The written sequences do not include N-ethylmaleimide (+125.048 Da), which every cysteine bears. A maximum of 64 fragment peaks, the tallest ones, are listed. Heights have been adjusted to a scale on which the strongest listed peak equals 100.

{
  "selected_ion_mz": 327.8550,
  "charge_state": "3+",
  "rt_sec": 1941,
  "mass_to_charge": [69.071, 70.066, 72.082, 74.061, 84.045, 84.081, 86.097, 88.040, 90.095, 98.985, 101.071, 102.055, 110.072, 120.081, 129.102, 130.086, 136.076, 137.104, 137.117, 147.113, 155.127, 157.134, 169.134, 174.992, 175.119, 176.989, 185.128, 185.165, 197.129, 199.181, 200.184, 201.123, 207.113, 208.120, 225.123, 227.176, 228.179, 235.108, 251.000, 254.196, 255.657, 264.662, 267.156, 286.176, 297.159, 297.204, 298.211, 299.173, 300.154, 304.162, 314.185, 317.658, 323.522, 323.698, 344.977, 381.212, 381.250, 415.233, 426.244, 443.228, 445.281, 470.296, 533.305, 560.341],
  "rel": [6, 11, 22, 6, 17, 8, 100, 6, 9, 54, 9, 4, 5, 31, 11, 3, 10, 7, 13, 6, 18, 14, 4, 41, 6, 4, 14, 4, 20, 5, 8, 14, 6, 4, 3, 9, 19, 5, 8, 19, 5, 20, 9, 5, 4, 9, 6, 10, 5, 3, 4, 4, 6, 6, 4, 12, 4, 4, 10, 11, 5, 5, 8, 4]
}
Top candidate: FR(+10.01)EIGDVK(+8.01), low, 60%
Measured neutral mass: 980.543 Da
Peak labels: 72.08 [imm. V] | 84.05 [imm. E-H2O] | 86.10 [imm. L/I] | 88.04 [imm. D] | 102.06 [imm. E] | 120.08 [imm. F] | 137.12 [y1-H2O] | 155.13 [y1] | 254.20 [y2] | 297.16 [b2-NH3] | 300.15 [internal EIG] | 314.19 [b2] | 415.23 [a3] | 426.24 [y4] | 443.23 [b3]

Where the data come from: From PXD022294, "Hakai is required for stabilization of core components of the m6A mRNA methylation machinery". The sample derives from Drosophila melanogaster. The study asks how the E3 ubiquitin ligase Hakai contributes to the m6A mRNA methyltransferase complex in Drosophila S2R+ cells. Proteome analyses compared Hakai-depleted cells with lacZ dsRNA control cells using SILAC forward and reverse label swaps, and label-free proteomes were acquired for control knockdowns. The sample: strain: S2R+; material: cells; silac mix: Hakai knockdown (heavy) vs lacZ control knockdown (light), forward. Enzymatic digestion was performed using trypsin. Acquisition: HCD on Q Exactive Plus.